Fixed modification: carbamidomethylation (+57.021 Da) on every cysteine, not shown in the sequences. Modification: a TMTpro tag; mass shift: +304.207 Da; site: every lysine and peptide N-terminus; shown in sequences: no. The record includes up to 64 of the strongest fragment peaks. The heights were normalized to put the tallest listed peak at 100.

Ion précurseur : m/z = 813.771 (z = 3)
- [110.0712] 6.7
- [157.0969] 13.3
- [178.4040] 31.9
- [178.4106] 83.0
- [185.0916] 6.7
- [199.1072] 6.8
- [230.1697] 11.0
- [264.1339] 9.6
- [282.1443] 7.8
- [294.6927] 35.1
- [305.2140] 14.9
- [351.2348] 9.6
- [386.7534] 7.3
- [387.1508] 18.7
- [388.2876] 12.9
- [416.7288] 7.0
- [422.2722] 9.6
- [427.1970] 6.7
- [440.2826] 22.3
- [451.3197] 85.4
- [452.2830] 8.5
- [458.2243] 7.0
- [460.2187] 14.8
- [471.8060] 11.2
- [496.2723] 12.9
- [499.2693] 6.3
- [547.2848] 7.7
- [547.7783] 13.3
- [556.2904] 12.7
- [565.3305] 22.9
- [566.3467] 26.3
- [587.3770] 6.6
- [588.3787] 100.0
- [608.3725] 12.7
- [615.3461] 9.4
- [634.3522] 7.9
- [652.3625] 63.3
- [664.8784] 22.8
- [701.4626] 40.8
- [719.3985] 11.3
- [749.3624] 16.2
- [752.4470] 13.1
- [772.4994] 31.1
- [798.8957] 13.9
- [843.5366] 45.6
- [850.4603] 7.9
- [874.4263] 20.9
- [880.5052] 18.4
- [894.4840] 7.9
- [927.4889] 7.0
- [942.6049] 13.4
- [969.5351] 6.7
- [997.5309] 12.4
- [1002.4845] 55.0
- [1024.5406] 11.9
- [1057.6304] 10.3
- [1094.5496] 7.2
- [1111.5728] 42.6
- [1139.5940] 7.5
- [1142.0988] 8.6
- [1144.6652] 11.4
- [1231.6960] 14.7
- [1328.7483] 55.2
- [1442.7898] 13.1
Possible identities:
- SPYPTFNPSSDVAALHK - 0.90
Modified residues: only the fixed ones | Formula: C99[13C]14H173N23[15N]4O32 | Intensity explained: 60% | Bond coverage: 14 of 16 | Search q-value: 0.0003 | Precursor neutral mass: 2438.291 Da | Order not fixed by the main ion series: P2-Y3, P4-T5
Peak assignments:
110.0712  imm. H
157.0969  internal PS-28
185.0916  internal PS
199.1072  internal PT
294.6927  y2^2+
305.2140  intact tag
351.2348  y3^2+
386.7534  y4^2+
387.1508  internal PSSD
422.2722  y5^2+
451.3197  y1
460.2187  internal PTFN
471.8060  y6^2+
588.3787  y2
634.3522  b3-18
652.3625  b3
664.8784  y10^2+
701.4626  y3
772.4994  y4
843.5366  y5
850.4603  b5
894.4840  y14^2+
942.6049  y6
969.5351  a6
997.5309  b6
1024.5406  y16^2+
1057.6304  y7
1094.5496  b7-17
1111.5728  b7
1144.6652  y8
1231.6960  y9
1328.7483  y10
1442.7898  y11

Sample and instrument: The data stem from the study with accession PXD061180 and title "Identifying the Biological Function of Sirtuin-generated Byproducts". The sample was sourced from Homo sapiens. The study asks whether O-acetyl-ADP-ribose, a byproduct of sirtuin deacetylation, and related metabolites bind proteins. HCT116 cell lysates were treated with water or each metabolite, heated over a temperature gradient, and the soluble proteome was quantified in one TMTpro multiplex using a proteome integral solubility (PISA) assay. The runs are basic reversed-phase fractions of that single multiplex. The sample: strain: HCT116; material: cell lysate; extract: soluble fraction after 48-58 °C heat gradient; multiplexed treatments: water control, O-acetyl-ADP-ribose, ADP-ribose, nicotinamide, NAD, AMP (1 mM each). Proteins were digested with trypsin. Acquired on Orbitrap Fusion Lumos with HCD.